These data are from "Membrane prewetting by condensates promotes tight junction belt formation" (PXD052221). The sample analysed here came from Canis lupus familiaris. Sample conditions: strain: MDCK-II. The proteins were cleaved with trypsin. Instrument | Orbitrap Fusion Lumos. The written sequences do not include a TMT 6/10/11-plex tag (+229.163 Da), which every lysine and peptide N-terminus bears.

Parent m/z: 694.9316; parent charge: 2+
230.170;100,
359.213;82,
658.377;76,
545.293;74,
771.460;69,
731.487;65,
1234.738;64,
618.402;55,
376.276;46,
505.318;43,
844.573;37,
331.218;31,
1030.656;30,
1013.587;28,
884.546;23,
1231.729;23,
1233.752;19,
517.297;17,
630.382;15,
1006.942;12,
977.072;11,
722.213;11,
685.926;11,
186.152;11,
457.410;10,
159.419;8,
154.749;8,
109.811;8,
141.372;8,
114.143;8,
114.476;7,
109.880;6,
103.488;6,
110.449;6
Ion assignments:
whole tag 230.170
b1 359.213
b3 658.377
b2 545.293
b4 771.460
y4 731.487
y3 618.402
y1 376.276
y2 505.318
y5 844.573
a1 331.218
y6 1030.656
b6 1013.587
b5 884.546
a2 517.297
a3 630.382
prec-18^2 685.926
Potential peptides:
- EWILLEK - 0.99
Mods: only the fixed ones
Theoretical neutral mass: 1387.8481 Da
Error: +0.4 ppm
Share of listed intensity explained: 78%
Bonds covered: 6 of 6
Residues whose order the peaks leave open: none